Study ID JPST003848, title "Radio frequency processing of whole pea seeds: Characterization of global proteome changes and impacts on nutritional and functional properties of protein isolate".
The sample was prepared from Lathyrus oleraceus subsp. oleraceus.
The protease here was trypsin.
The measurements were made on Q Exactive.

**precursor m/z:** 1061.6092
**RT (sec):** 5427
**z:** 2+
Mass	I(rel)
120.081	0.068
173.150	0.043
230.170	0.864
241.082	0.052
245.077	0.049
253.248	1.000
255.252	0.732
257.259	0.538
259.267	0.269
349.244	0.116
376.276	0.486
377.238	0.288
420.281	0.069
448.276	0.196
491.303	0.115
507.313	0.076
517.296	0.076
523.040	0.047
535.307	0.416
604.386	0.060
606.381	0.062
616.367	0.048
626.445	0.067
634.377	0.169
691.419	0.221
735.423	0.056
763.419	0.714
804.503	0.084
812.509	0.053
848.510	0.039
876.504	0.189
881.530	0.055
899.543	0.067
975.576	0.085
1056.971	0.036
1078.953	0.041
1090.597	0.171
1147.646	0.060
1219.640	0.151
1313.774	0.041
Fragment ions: y(1) (376.276) | y(2) (491.303) | y(3) (604.386) | y(4) (691.419) | y(5) (804.503) | y(8) (1147.646) | b(1) (377.238) | b(2) (448.276) | b(3) (535.307) | b(4) (634.377) | b(5) (763.419) | b(6) (876.504) | b(7) (975.576) | b(8) (1090.597) | b(9) (1219.640) | b(3)-H2O (517.296) | b(4)-H2O (616.367) | a(1) (349.244) | a(2) (420.281) | a(3) (507.313) | a(4) (606.381) | a(5) (735.423) | a(6) (848.510) | internal DE (245.077) | immonium F (120.081) | tag ion (230.170)
Leading candidate: (+229.16)-FASVEIVDEVISLDK(+229.16) (99%)
Mods: a TMT 6/10/11-plex tag on the N-terminus and a TMT 6/10/11-plex tag on K15 | Intensity explained: 62% | Backbone bonds with an ion: 14 of 14 | Species: Pisum sativum | Stretches of unproven order: none